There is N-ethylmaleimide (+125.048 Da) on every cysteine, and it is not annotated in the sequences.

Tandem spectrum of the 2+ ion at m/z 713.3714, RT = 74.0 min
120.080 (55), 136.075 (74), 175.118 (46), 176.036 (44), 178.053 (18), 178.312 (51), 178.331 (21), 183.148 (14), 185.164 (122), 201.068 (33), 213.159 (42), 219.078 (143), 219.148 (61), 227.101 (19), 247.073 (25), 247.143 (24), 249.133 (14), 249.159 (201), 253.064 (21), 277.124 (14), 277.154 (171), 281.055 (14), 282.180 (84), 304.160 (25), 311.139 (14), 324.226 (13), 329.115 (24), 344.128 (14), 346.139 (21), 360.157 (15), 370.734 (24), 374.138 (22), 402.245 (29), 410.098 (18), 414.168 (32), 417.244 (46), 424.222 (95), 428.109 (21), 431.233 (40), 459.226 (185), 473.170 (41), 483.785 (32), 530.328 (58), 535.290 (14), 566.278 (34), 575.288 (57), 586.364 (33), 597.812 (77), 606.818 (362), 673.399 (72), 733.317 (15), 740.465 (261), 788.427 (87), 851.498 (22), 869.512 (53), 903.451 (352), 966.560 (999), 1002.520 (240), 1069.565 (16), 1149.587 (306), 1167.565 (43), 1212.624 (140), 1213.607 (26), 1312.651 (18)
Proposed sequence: LYFVDDSALNIR 0.99
PTMs: none
Mass error: -1.2 ppm
Explained intensity: 34%
Bond coverage: 9 of 11
Neutral mass: 1424.728 Da
Residues whose order the peaks leave open: A8-L9, N10-I11
What each peak is:
mz,ion
120.080,imm F
136.075,imm Y
175.118,y(1)
249.159,a(2)
277.154,b(2)
402.245,y(3)
424.222,b(3)
586.364,y(5)
673.399,y(6)
788.427,y(7)
903.451,y(8)
1002.520,y(9)
1149.587,y(10)
1312.651,y(11)

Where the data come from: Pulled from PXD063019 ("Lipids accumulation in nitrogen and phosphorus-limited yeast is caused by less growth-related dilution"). The study covers Yarrowia lipolytica and Rhodotorula toruloides. Sample details: strain: IFO0880; material: cells; method: label-free data-dependent acquisition, Orbitrap Fusion Lumos. Enzyme used for proteolysis: trypsin. Peptides were fragmented with HCD.